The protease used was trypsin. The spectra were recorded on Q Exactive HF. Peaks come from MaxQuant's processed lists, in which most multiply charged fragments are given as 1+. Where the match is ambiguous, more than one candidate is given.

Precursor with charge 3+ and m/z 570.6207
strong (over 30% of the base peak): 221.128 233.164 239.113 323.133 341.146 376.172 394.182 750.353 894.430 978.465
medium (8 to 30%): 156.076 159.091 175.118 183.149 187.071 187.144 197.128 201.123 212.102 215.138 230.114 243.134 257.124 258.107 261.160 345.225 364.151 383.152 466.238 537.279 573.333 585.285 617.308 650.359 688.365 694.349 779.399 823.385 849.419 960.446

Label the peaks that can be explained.
y1 +H 156.076; y2 +T 257.124; y3 +H 394.182; y6 +DQI 750.353; y7 +V 849.419; y8 +E 978.465; b2 +FL 261.160; y2-H2O 239.113; y3-H2O 376.172; y5-H2O 617.308; y8-H2O 960.446; y9-H2O²⁺ 537.279; a2 233.164; EG internal 187.071; TI-CO internal 187.144; TI-H2O internal 197.128; GAT-H2O internal 212.102; TI internal 215.138; GAT internal 230.114; LE internal 243.134; EGA internal 258.107

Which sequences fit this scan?
FLEGATIEVDQIHTH (confident)

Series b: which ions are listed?
b2.

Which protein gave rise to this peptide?
Transformation/transcription domain-associated protein (TRRAP, Q9Y4A5), residues 1412 to 1426.